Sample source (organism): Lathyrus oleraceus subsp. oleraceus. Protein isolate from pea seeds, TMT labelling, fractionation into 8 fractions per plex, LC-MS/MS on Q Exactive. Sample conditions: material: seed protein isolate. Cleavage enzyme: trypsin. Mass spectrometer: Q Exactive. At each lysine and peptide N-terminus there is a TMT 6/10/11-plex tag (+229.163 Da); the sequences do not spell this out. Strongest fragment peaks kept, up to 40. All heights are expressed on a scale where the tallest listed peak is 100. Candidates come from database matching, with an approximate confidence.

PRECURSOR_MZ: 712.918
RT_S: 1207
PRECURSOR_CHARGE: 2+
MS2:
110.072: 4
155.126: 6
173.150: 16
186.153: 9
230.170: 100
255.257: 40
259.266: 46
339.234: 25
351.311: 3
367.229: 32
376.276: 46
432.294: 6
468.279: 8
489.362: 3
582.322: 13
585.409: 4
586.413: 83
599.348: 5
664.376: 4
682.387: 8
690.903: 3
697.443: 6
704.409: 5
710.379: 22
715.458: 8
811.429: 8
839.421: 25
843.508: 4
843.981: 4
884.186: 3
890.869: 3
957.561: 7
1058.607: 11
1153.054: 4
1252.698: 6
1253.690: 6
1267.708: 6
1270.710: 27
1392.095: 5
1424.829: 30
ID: HTNQEPIK - 99%
Formula: C57[13C]8H107N15[15N]2O18 | Calculated monoisotopic mass: 1423.8189 Da | Matched intensity: 69% | Protein: SMP domain-containing protein (KIW84_065611, A0A9D4WDI4) | Taxon: Pisum sativum | Neutral mass: 1423.821 Da | Order not shown by the fragments: none
Identified fragments:
imm. H	110.072
tag ion	230.170
a1	339.234
b1	367.229
y1	376.276
b2	468.279
y2	489.362
b3	582.322
y3	586.413
a4	682.387
y4-H2O	697.443
prec-NH3++	704.409
b4	710.379
y4	715.458
a5	811.429
b5	839.421
y5	843.508
y6	957.561
y7	1058.607
prec	1424.829